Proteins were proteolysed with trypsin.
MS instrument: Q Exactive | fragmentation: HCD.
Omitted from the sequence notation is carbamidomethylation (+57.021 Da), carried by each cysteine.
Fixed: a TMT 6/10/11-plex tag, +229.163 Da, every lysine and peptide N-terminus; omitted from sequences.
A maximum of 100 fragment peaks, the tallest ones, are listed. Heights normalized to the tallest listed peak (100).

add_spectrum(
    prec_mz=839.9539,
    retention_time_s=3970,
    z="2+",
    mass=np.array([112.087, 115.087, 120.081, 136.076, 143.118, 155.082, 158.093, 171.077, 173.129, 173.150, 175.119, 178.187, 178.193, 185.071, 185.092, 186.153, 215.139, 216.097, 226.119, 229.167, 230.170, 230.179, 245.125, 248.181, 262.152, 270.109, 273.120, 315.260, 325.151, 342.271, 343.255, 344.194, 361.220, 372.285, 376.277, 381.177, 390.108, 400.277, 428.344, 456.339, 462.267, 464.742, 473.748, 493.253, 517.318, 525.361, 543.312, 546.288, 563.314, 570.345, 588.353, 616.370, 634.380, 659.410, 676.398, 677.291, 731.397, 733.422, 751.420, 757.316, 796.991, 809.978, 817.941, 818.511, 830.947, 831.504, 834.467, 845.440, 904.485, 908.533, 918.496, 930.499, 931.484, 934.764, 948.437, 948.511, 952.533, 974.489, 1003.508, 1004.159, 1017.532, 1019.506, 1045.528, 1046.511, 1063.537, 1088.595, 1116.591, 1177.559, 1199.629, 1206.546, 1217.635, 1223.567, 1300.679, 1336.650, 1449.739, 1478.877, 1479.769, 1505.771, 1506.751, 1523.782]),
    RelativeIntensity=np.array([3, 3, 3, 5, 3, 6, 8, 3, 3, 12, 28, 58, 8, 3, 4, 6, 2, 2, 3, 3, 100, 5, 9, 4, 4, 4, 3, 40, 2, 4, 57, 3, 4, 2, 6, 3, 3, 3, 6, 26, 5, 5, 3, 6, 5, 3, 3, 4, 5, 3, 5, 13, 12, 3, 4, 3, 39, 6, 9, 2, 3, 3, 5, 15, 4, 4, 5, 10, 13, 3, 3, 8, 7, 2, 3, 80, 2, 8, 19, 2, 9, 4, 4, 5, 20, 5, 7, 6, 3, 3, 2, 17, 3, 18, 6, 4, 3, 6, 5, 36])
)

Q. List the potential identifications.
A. IICDNTGITTVSR
Chance of being right: 99%

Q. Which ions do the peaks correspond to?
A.
175.119,y1
262.152,y2
361.220,y3
462.267,y4
563.314,y5
676.398,y6
733.422,y7
834.467,y8
948.511,y9
1063.537,y10
1223.567,y11
1336.650,y12
343.255,b1
456.339,b2
616.370,b3
731.397,b4
845.440,b5
1003.508,b7
1116.591,b8
1217.635,b9
158.093,y1-NH3
245.125,y2-NH3
344.194,y3-NH3
546.288,y5-NH3
930.499,y9-H2O
931.484,y9-NH3
1045.528,y10-H2O
1046.511,y10-NH3
1206.546,y11-NH3
1199.629,b9-H2O
1300.679,b10-H2O
315.260,a1
428.344,a2
1088.595,a8
830.947,prec-H2O(2+)
215.139,int IT
216.097,int NT
273.120,int NTG
390.108,int CDN
112.087,imm(R-NH3)
230.170,intact tag